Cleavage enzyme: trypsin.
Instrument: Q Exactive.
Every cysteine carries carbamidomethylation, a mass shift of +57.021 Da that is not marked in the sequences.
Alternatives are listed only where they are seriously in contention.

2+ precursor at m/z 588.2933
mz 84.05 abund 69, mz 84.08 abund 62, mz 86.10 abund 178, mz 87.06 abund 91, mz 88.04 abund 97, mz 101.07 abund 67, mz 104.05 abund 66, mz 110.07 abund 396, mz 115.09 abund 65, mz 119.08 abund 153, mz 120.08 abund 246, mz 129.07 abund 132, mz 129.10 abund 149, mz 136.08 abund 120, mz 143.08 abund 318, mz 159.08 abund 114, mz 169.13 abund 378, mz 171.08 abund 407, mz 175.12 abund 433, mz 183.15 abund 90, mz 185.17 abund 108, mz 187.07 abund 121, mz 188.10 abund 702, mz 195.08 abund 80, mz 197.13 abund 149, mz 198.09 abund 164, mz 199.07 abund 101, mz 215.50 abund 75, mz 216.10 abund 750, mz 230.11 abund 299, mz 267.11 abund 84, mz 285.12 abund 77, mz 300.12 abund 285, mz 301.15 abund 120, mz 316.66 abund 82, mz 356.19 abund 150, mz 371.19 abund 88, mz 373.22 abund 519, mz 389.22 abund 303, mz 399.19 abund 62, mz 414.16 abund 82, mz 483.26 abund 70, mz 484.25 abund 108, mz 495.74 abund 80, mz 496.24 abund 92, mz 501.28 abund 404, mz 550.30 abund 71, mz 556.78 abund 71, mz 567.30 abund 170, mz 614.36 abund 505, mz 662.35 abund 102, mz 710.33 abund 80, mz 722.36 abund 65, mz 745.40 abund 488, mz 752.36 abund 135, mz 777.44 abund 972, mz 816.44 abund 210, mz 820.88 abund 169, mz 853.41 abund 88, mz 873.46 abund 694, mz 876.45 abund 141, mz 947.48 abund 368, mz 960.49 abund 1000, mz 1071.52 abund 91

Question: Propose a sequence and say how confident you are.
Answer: NTSGAMIQPTR
How sure: secure
Other contenders: none in contention

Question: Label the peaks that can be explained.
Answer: immonium Q-NH3 84.05 | immonium L/I 86.10 | a1 87.06 | immonium Q 101.07 | immonium M 104.05 | GA internal 129.07 | y1 175.12 | a2 188.10 | b2-H2O 198.09 | b2-NH3 199.07 | b2 216.10 | b3-H2O 285.12 | y3-NH3 356.19 | y3 373.22 | b5-NH3 414.16 | y4-H2O 483.26 | y4-NH3 484.25 | y4 501.28 | y5 614.36 | y6 745.40 | y7 816.44 | y8 873.46 | y9 960.49
Probably co-isolated: TQAVDTSGEIR (2+, m/z 588.80): b2 230.11 | b3 301.15 | y6 662.35 | y8 876.45 | y9 947.48